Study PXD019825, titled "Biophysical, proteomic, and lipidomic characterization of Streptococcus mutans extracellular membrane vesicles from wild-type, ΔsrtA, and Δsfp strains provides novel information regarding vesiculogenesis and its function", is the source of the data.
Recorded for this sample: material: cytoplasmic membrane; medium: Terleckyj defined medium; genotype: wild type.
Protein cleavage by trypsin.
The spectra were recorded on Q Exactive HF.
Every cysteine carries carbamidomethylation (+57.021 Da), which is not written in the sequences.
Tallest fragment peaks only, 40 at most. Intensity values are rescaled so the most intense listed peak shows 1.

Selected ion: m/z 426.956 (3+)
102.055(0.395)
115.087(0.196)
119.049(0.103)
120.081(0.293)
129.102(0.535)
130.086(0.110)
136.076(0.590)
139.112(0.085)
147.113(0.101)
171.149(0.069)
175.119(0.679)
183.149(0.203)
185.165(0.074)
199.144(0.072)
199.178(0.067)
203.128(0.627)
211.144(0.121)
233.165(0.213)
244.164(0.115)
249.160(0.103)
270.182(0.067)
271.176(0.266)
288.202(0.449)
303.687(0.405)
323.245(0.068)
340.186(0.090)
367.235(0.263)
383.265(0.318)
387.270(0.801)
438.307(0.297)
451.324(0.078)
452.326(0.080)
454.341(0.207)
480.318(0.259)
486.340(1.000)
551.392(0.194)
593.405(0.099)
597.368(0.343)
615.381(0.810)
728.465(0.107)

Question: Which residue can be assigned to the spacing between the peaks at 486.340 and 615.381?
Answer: The spacing of 129.041 matches glutamate (E), whose residue mass is 129.043.

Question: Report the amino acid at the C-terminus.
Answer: Arginine [R].

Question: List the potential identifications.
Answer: VKIIPLEVVLR
Confidence in the match: 99%

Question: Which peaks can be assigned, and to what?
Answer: 175.119 y1 | 288.202 y2 | 387.270 y3 | 486.340 y4 | 615.381 y5 | 728.465 y6 | 454.341 b4 | 551.392 b5 | 271.176 y2-NH3 | 597.368 y5-H2O | 211.144 b2-NH3 | 323.245 b3-H2O | 171.149 internal-VV-CO | 199.144 internal-VV | 340.186 internal-PLE | 102.055 immonium E

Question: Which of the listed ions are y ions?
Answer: y1, y2, y3, y4, y5 and y6.